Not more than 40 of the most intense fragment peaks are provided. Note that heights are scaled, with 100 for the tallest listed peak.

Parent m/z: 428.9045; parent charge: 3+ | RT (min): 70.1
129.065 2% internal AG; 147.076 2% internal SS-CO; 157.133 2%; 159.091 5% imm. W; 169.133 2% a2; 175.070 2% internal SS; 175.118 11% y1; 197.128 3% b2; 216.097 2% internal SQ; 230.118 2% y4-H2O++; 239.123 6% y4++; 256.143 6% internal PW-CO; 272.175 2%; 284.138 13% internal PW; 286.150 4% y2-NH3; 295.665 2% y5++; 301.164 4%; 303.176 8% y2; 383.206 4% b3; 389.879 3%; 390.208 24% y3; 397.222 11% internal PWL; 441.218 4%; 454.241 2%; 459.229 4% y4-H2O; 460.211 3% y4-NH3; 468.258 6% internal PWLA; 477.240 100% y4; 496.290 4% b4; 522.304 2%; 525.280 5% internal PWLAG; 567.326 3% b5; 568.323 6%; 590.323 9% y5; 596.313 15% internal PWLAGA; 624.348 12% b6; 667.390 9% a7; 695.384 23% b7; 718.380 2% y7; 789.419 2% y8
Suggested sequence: VPWLAGAISSQR, 0.99
Monoisotopic mass: 1283.6986 Da | Mass error: -5.4 ppm | Bond coverage: 10 of 11 | Precursor neutral mass: 1283.692 Da | Order not shown by the fragments: V1-P2

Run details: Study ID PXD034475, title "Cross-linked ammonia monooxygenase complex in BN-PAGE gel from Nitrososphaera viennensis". Sample species: Nitrososphaera viennensis EN76. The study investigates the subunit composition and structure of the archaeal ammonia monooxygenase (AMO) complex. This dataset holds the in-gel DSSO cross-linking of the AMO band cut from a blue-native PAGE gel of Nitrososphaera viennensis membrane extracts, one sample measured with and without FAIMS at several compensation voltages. Conditions of this sample: strain: EN76; material: membrane protein complex (ammonia monooxygenase band); treatment: DSSO cross-linking; medium: freshwater medium with ammonium chloride and pyruvate, continuous culture; extract: DDM membrane extract, BN-PAGE band 7. Digested with trypsin. The instrument was Q Exactive HF, and the fragmentation method was HCD.